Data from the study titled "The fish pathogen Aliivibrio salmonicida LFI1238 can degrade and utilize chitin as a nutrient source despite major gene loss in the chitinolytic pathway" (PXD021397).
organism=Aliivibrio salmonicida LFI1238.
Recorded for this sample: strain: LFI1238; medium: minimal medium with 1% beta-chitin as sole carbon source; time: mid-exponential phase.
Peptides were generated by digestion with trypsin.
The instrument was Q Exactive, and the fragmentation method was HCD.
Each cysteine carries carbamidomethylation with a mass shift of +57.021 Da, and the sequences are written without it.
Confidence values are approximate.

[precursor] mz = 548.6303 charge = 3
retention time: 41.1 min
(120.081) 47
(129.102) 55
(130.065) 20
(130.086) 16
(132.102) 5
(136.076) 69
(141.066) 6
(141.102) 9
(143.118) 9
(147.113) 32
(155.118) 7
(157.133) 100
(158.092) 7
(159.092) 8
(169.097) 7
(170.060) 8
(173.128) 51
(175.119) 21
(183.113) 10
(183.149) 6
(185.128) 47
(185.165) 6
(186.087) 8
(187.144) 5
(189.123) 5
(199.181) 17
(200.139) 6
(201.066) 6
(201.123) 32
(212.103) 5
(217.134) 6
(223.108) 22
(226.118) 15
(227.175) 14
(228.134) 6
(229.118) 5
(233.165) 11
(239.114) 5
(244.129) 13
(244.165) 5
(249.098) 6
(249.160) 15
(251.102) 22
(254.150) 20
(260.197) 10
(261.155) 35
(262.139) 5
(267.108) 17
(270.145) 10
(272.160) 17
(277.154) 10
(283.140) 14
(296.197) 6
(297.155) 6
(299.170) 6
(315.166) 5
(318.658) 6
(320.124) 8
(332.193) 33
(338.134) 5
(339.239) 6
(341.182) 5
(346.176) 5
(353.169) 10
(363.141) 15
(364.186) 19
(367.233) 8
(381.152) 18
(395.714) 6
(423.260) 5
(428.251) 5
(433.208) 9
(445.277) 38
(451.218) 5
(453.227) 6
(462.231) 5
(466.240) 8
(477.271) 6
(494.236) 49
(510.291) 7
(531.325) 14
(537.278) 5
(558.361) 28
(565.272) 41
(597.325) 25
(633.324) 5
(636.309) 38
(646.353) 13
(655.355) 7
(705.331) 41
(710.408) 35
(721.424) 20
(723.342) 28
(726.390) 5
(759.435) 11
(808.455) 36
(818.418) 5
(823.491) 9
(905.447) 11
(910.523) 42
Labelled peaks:
136.076	Imm-Y
129.102	y1-H2O
494.236	b4
705.331	b7-H2O
565.272	b5
445.277	y4
636.309	b6
808.455	y7
261.155	y2
332.193	y3
147.113	y1
558.361	y5
723.342	b7
254.150	internal-ASL-H2O
721.424	y6
364.186	internal-LSY
381.152	b3
272.160	internal-ASL
267.108	b2
130.086	y1-NH3
363.141	b3-H2O
283.140	b5++
244.129	y2-NH3
905.447	b9-H2O
353.169	b7-H2O++
466.240	a4
477.271	internal-LSYI
299.170	internal-NLA
453.227	b9-H2O++
249.098	b2-H2O
318.658	b6++
462.231	b9++
451.218	internal-SLSY
428.251	y4-NH3
346.176	internal-LSY-H2O
818.418	b8-H2O
537.278	a5
239.114	a2
315.166	y3-NH3
Ranking:
1. HENLAASLSYILANK (prob. 0.99)
Formula: C73H118N20O23
Share of listed intensity explained: 48%
Bond coverage: 13 of 14
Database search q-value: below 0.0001
Protein match: Serine acetyltransferase (cysE, B6EN66)
Residues: 38-52
Precursor neutral mass: 1642.869 Da
Order not fixed by the main ion series: H1-E2